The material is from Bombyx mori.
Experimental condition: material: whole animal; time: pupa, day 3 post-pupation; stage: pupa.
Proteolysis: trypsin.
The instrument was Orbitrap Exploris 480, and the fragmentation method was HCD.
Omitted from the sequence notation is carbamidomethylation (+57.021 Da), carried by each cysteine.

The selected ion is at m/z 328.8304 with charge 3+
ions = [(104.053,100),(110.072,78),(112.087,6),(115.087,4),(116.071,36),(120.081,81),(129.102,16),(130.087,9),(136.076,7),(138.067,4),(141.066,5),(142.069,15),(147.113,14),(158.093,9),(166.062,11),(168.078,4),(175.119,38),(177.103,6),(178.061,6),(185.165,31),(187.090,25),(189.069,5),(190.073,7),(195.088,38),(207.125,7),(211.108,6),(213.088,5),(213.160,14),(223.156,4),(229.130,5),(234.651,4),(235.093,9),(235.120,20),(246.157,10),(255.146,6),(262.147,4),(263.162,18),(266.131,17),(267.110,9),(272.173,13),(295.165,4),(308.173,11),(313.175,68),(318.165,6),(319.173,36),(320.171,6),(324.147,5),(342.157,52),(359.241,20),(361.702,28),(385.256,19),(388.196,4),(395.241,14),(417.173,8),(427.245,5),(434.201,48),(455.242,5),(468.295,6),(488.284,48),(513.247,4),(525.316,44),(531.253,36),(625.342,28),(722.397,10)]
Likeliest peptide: MMPHELAR 99%
PTMs: none
Calculated mass: 983.4681 Da
Share of listed intensity explained: 37%
Cleavages seen: 6 of 7
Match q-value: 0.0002
Protein's organism: Bombyx mori
Order taken from the database: none
Marked peaks: {"immonium M": 104.05, "immonium H": 110.07, "y5++": 313.18, "y4": 488.28, "y1": 175.12, "y5": 625.34, "y6++": 361.70, "y3": 359.24, "y6": 722.40, "y2": 246.16, "a2": 235.09, "y1-NH3": 158.09, "immonium R-NH3": 112.09, "y2-NH3": 229.13}